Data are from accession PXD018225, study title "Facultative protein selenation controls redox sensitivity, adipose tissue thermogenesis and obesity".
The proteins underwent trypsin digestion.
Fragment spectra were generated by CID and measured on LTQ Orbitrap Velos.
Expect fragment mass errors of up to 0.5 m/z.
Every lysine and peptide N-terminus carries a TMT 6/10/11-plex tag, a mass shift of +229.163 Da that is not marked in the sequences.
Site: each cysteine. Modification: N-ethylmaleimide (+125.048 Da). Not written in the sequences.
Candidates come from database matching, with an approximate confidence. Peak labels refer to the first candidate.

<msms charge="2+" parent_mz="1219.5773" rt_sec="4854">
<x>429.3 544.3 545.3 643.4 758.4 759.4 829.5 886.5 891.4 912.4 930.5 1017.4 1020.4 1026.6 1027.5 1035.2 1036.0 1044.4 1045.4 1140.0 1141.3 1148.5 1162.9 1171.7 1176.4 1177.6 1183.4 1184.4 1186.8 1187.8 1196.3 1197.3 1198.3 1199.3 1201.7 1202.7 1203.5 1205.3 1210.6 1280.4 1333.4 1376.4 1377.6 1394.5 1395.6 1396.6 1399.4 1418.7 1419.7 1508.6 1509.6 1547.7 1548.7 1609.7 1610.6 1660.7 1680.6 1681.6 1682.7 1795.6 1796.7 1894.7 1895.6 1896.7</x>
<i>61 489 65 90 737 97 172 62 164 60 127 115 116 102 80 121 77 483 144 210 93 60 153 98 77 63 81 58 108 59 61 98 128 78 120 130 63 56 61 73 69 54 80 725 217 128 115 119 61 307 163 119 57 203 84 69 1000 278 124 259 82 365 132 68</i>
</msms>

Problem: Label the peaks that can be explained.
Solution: 429.3: b2, 544.3: b3, 545.3: b3 13C, 643.4: b4, 758.4: b5, 759.4: b5 13C, 829.5: b6, 891.4: y6, 912.4: b7-H2O, 930.5: b7, 1020.4: y7, 1026.6: b8-H2O, 1044.4: b8, 1045.4: b8 13C, 1141.3: b9, 1183.4: y8, 1184.4: y8 13C, 1210.6: prec-H2O²⁺, 1280.4: y9-NH3, 1376.4: y10-H2O, 1377.6: y10-NH3, 1394.5: y10, 1395.6: y10 13C, 1418.7: b11, 1419.7: b11 13C, 1508.6: y11, 1509.6: y11 13C, 1547.7: b12, 1548.7: b12 13C, 1609.7: y12, 1610.6: y12 13C, 1660.7: b13, 1680.6: y13, 1681.6: y13 13C, 1795.6: y14, 1796.7: y14 13C, 1894.7: y15, 1895.6: y15 13C

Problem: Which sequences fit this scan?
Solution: AQDVDATNPNYEIMCMIR (99%)

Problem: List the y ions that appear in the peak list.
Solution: y6, y7, y8, y10, y11, y12, y13, y14 and y15.

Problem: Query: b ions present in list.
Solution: b2, b3, b4, b5, b6, b7, b8, b9, b11, b12 and b13.

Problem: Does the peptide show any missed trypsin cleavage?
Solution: It has none.